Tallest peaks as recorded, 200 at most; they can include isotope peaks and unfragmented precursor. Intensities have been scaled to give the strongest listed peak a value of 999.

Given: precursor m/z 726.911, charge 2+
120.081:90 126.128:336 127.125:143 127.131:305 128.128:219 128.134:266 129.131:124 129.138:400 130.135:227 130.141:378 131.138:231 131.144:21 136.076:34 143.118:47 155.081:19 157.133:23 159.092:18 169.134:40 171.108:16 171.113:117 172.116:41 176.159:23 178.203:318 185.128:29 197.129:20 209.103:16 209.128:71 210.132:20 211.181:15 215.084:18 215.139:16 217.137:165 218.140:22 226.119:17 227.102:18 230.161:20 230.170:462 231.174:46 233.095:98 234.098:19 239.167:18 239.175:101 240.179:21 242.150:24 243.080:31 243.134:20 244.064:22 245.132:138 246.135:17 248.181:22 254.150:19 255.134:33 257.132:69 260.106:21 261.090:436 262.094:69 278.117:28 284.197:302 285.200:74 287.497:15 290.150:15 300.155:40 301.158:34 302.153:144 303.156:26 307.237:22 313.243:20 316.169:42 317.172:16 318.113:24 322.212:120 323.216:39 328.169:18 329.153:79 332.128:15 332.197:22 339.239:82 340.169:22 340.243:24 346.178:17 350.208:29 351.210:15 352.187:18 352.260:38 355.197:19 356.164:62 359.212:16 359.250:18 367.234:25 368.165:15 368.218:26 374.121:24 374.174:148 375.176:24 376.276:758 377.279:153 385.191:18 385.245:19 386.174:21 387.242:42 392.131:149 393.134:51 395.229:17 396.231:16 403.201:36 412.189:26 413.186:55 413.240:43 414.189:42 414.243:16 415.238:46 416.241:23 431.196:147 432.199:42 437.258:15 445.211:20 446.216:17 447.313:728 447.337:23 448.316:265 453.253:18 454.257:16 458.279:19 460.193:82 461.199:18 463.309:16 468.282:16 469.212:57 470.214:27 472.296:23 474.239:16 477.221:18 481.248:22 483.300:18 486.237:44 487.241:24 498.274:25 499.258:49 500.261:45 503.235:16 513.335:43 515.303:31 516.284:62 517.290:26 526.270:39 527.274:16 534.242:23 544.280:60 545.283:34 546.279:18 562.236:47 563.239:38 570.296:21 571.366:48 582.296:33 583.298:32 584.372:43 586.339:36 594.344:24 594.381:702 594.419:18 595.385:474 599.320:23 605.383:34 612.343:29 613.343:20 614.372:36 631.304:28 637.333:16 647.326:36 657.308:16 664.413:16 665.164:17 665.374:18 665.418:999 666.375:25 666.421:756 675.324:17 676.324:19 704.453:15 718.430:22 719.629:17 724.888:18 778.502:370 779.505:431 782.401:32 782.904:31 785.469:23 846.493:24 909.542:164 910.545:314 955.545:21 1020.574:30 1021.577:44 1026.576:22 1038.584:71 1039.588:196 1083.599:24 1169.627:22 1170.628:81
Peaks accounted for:
376.276	y1 +K[TMT6plex]
447.313	y2 +A
594.381	y3 +F
665.418	y4 +A
778.502	y5 +I
909.542	y6 +M
1038.584	y7 +E
1169.627	y8 +M
171.113	b2 +LG
284.197	b3 +L
415.238	b4 +M
544.280	b5 +E
675.324	b6 +M
359.250	y1-17
1020.574	y7-18
526.270	b5-18
657.308	b6-18
143.118	a2
387.242	a4
516.284	a5
647.326	a6
157.133	internal IA-28
185.128	internal IA
217.137	internal LM-28
233.095	internal ME-28
243.080	internal ME-18
245.132	internal LM
261.090	internal ME
290.150	internal AFA
302.153	internal GLM
316.169	internal MIA
332.197	internal IAF
356.164	internal LME-18
374.121	internal MEM-18
374.174	internal LME
392.131	internal MEM
431.196	internal GLME
445.211	internal EMIA
120.081	Imm-F
230.170	whole tag
126.128	tag reporter
127.125	tag reporter
127.131	tag reporter
128.128	tag reporter
128.134	tag reporter
129.131	tag reporter
129.138	tag reporter
130.135	tag reporter
130.141	tag reporter
131.138	tag reporter
131.144	tag reporter
218.140	internal LM-28 isotope
231.174	whole tag isotope
234.098	internal ME-28 isotope
246.135	internal LM isotope
262.094	internal ME isotope
285.200	b3 isotope
303.156	internal GLM isotope
317.172	internal MIA isotope
375.176	internal LME isotope
377.279	y1 isotope
393.134	internal MEM isotope
416.241	b4 isotope
432.199	internal GLME isotope
448.316	y2 isotope
517.290	a5 isotope
527.274	b5-18 isotope
545.283	b5 isotope
595.385	y3 isotope
666.421	y4 isotope
Best hit: LGLMEMIAFAK[TMT6plex] (99%)
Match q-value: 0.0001 | Observed mass: 1451.807 Da

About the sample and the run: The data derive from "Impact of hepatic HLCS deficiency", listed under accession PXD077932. The sample was obtained from Mus musculus. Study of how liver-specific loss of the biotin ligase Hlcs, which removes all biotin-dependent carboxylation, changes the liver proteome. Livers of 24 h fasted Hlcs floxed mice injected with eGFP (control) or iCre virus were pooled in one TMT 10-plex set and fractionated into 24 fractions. enzyme=trypsin. Fragment spectra were generated by HCD and measured on Orbitrap Fusion Lumos.